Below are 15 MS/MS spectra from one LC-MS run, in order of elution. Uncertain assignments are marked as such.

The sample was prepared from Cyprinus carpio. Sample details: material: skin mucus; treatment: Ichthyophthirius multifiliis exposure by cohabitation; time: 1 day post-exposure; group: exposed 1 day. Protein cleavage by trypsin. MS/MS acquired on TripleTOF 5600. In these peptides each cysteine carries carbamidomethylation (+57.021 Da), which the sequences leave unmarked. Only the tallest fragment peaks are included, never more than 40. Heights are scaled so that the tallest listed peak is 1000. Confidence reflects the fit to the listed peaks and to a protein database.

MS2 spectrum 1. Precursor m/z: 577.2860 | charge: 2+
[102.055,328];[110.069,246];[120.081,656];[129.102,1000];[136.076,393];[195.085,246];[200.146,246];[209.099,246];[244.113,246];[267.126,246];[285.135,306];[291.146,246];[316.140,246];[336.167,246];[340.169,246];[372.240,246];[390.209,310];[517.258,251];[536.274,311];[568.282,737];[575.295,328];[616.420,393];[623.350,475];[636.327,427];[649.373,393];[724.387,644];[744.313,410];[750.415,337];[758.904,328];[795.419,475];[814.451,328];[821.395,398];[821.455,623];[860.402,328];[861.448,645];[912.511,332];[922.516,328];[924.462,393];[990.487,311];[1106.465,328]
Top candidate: no reliable match

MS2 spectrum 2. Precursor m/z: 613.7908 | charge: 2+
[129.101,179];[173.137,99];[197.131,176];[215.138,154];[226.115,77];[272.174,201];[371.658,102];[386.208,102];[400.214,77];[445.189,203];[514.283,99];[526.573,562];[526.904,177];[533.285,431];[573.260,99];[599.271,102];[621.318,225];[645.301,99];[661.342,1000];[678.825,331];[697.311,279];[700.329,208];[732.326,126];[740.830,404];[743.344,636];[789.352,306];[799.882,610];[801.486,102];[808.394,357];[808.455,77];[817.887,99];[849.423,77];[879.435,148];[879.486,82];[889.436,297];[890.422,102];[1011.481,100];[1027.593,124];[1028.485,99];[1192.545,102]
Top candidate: no confident match

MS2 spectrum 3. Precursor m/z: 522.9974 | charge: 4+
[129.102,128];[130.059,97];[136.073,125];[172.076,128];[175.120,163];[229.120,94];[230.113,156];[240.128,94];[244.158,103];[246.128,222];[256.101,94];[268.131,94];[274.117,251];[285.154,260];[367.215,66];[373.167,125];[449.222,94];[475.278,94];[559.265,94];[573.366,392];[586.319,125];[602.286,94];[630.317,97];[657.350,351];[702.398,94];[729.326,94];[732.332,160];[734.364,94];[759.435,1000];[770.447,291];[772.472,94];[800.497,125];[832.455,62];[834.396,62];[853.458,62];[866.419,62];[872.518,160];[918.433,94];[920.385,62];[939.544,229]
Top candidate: unidentified

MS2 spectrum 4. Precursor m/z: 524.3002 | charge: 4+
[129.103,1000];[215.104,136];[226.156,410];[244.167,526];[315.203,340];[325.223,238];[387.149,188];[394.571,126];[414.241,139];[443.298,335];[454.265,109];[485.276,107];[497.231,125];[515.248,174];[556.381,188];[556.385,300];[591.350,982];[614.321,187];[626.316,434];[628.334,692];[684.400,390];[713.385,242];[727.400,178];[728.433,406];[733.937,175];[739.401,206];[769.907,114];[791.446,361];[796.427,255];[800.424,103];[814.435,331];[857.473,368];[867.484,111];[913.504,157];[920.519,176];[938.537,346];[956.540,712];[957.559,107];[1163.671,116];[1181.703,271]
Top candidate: EAALKVSQILDPQRTLPSK
Estimated probability: 0.25
Runners-up: other [0.75]
What each peak is:
129.103  y1-H2O+
414.241  b8++
684.400  y6-NH3+
791.446  y14++
938.537  y17-H2O++

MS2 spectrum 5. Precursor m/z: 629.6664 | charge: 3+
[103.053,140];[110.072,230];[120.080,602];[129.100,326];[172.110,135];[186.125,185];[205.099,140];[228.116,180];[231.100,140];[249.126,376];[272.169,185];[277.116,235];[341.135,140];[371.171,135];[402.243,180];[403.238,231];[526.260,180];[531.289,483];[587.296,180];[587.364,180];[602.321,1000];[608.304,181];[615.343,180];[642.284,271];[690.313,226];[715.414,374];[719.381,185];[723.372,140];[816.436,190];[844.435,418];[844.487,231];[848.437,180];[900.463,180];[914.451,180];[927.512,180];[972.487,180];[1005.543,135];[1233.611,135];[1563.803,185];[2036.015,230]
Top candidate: no reliable match

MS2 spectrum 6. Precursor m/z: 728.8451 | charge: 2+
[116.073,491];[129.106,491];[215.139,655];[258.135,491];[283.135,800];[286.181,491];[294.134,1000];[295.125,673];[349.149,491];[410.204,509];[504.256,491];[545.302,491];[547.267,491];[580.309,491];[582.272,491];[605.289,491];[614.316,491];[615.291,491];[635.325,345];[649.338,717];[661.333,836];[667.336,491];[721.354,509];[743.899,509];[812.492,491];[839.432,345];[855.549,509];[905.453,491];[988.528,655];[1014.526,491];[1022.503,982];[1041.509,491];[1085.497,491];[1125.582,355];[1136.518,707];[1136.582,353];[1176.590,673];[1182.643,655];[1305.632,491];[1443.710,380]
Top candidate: no reliable match

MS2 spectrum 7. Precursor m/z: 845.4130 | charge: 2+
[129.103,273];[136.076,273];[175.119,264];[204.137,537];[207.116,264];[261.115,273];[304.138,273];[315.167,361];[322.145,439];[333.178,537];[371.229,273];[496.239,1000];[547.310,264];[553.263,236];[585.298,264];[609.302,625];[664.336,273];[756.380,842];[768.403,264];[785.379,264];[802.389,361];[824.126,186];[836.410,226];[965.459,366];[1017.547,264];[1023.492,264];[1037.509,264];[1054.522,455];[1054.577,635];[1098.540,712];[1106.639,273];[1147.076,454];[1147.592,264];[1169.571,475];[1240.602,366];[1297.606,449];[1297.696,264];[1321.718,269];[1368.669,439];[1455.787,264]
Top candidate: YASAGADGQIFLYEGK
Estimated probability: 0.99
Residues the ladder does not order: Y1-S3, A4-G5, G8-I10, F11-L12, G15-K16
What each peak is:
129.103  y1-H2O+
136.076  imm. Y
204.137  y2+
207.116  a2+
315.167  y3-H2O+
322.145  b3+
333.178  y3+
496.239  y4+
553.263  int FLYE
585.298  y10++
756.380  y6+
836.410  prec-H2O++
1054.577  y9+
1169.571  y10+
1240.602  y11+
1368.669  y13+

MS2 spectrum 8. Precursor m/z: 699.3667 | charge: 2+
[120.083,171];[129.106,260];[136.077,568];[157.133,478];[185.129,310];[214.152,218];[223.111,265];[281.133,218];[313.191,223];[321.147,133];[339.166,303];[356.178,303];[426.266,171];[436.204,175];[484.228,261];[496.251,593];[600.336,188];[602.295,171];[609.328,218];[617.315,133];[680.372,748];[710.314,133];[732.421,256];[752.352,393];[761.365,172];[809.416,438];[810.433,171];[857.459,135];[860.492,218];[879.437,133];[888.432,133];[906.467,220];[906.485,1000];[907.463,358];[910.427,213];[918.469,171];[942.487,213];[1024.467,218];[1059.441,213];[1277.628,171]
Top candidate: none found

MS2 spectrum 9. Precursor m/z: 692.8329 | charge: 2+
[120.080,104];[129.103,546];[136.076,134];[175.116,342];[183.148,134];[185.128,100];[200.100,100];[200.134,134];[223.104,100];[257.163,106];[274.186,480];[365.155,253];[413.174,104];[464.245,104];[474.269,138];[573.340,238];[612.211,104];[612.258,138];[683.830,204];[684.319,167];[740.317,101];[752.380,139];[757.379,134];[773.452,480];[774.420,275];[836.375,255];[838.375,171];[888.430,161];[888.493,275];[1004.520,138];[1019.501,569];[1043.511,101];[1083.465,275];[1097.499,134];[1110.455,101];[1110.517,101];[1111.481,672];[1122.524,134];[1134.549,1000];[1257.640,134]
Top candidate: none found

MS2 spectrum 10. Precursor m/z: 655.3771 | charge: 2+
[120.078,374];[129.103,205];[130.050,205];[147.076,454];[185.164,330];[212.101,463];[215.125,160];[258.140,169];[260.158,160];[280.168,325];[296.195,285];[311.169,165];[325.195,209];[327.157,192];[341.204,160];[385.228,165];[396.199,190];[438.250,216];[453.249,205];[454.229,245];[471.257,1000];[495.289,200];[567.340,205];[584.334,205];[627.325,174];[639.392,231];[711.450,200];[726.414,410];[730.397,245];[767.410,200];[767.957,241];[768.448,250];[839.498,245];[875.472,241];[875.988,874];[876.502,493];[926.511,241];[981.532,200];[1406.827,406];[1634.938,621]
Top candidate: KEVNIIELSHK
Estimated probability: 0.60
Runners-up: other [0.40]
What each peak is:
129.103  y1-H2O+
453.249  b4-H2O+
454.229  b4-NH3+
471.257  b4+
584.334  b5+
726.414  y6+
839.498  y7+

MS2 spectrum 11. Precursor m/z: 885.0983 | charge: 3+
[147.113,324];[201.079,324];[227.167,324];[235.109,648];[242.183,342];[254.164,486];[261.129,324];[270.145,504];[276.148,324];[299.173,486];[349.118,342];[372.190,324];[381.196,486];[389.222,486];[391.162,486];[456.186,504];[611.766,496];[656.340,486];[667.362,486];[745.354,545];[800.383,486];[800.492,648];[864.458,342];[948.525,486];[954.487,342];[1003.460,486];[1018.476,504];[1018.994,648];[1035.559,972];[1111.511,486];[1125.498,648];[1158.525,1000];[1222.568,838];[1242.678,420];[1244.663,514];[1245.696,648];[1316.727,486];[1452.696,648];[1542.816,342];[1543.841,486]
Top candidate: no reliable match

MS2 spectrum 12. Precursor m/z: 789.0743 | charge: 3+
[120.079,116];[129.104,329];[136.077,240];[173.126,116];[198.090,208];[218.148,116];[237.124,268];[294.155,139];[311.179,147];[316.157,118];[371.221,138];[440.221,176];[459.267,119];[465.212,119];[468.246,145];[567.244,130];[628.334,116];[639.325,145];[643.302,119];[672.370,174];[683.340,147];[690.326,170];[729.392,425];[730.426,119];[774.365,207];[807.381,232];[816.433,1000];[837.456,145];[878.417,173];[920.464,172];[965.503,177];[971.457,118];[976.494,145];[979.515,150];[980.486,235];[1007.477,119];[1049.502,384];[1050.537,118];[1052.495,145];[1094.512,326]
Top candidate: none found

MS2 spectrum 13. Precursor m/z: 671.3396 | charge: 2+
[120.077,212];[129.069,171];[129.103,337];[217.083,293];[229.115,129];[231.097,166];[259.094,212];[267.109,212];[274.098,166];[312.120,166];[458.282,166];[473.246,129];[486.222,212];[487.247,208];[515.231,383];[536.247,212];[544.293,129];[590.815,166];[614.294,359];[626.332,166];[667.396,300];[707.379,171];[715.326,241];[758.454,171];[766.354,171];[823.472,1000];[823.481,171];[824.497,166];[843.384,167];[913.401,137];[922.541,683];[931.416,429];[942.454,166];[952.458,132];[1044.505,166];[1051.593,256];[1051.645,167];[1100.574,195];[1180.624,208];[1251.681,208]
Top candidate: no reliable match

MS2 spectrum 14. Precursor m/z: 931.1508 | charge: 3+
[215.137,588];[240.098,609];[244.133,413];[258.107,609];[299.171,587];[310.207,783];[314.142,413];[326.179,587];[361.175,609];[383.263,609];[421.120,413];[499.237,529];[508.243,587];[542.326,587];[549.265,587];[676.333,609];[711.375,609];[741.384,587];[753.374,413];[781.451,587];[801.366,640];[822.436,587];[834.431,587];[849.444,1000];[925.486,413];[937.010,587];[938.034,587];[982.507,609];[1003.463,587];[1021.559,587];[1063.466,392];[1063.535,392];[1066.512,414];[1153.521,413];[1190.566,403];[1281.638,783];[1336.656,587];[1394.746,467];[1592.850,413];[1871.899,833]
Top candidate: no peptide assigned

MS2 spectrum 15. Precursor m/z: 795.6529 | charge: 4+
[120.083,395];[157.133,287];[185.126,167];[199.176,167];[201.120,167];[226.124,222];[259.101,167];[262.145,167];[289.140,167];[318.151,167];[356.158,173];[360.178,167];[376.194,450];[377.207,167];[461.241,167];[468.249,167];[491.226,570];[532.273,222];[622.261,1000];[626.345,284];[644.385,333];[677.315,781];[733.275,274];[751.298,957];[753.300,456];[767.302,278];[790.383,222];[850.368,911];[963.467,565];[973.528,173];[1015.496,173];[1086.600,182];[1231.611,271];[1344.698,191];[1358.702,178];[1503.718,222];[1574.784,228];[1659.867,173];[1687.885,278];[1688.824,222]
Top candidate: AIFEEELRELQSQIKDTSVIVEMDNSR
Estimated probability: 0.90
Residues the ladder does not order: A1-I2, F3-E4, E5-Q11, S12-V19, N25-R27
What each peak is:
120.083  imm. F
157.133  a2+
185.126  b2+
376.194  y3+
461.241  b4+
491.226  y4+
622.261  y5+
751.298  y6+
850.368  y7+
963.467  y8+
1358.702  b11+